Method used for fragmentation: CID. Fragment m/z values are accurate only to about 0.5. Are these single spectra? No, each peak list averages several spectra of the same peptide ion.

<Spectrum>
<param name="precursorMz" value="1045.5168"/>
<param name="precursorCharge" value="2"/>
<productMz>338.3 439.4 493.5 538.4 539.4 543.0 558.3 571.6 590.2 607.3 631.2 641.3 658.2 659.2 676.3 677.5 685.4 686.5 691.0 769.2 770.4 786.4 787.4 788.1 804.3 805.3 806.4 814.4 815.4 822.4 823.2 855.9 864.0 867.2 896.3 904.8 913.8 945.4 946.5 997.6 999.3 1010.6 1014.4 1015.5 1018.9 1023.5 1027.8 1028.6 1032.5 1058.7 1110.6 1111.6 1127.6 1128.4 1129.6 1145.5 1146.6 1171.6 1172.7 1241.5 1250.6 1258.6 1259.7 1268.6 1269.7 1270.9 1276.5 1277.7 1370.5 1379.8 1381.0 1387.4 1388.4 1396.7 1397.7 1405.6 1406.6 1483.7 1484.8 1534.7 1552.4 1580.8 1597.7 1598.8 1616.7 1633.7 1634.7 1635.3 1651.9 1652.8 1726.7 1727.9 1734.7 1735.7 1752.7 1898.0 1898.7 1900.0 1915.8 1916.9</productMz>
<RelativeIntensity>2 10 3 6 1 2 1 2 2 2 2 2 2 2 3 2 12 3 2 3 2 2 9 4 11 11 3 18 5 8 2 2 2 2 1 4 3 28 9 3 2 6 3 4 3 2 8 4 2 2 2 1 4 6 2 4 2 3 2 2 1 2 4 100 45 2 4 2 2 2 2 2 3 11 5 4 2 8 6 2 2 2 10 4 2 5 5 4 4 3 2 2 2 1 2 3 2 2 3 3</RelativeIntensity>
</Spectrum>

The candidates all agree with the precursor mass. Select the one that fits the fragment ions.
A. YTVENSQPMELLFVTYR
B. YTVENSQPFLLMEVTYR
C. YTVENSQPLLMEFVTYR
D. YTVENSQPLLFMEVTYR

YTVENSQPLLMEFVTYR, labeled C.

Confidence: 99%
Peak assignments:
* 439.4 = y3
* 538.4 = y4
* 685.4 = y5
* 814.4 = y6
* 945.4 = y7
* 1058.7 = y8
* 1171.6 = y9
* 1268.6 = y10
* 1396.7 = y11
* 1483.7 = y12
* 1597.7 = y13
* 1726.7 = y14
* 864.0 = y14^2
* 607.3 = b5
* 822.4 = b7
* 1032.5 = b9
* 1145.5 = b10
* 1276.5 = b11
* 1405.6 = b12
* 1651.9 = b14
* 1915.8 = b16
* 1379.8 = y11-NH3
* 676.3 = b6-H2O
* 804.3 = b7-H2O
* 1014.4 = b9-H2O
* 1015.5 = b9-NH3
* 1127.6 = b10-H2O
* 1128.4 = b10-NH3
* 1258.6 = b11-H2O
* 1259.7 = b11-NH3
* 1633.7 = b14-H2O
* 1898.0 = b16-H2O
* 539.4 = y4 iso1
* 686.5 = y5 iso1
* 815.4 = y6 iso1
* 946.5 = y7 iso1
* 1129.6 = b10-NH3 iso1
* 1146.6 = b10 iso1
* 1172.7 = y9 iso1
* 1269.7 = y10 iso1
* 1277.7 = b11 iso1
* 1381.0 = y11-NH3 iso1
* 1397.7 = y11 iso1
* 1406.6 = b12 iso1
* 1484.8 = y12 iso1
* 1598.8 = y13 iso1
* 1652.8 = b14 iso1
* 1916.9 = b16 iso1